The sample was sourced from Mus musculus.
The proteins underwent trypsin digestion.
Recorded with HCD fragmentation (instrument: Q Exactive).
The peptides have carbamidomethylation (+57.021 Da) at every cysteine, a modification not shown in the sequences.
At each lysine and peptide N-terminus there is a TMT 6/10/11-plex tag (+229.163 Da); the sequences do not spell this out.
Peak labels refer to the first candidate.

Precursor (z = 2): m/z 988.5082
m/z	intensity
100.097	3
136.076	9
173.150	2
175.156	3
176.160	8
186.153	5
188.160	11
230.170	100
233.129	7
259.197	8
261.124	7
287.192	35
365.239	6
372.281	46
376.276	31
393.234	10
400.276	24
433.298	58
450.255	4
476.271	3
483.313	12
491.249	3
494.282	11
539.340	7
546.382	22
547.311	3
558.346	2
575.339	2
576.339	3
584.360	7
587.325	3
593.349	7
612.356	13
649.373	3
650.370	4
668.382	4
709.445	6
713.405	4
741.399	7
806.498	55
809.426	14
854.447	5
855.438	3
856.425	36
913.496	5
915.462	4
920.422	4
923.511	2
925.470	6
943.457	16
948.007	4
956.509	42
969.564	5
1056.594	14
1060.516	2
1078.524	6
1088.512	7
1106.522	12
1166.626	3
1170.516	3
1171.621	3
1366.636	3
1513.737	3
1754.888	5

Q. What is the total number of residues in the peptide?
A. Number of residues: 13.

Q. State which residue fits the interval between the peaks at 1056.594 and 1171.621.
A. For a gap of 115.027, the match is aspartate (D), with residue mass 115.027.

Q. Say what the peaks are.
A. 230.170 cleaved tag, 433.298 y2, 806.498 y5, 372.281 a2, 956.509 precursor-CH4SO²⁺, 856.425 b6-CH4SO, 287.192 b1, 376.276 y1, 400.276 b2, 546.382 y3, 943.457 b7-CH4SO, 1056.594 y7, 612.356 b4-CH4SO, 1106.522 b8-CH4SO, 483.313 b3-CH4SO, 136.076 imm Y, 259.197 a1, 261.124 int YP, 233.129 int YP-CO, 741.399 b5-CH4SO, 709.445 y4, 969.564 y6, 920.422 b6, 1366.636 b10-CH4SO, 1171.621 y8, 1170.516 b8, 547.311 b3

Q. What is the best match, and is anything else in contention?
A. GIM(ox)EEDSYPYIGK (prob. 0.99)

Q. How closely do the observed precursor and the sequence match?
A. Calculated m/z: 988.5080; error: +0.2 ppm.

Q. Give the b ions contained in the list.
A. b1, b2, b3, b6 and b8.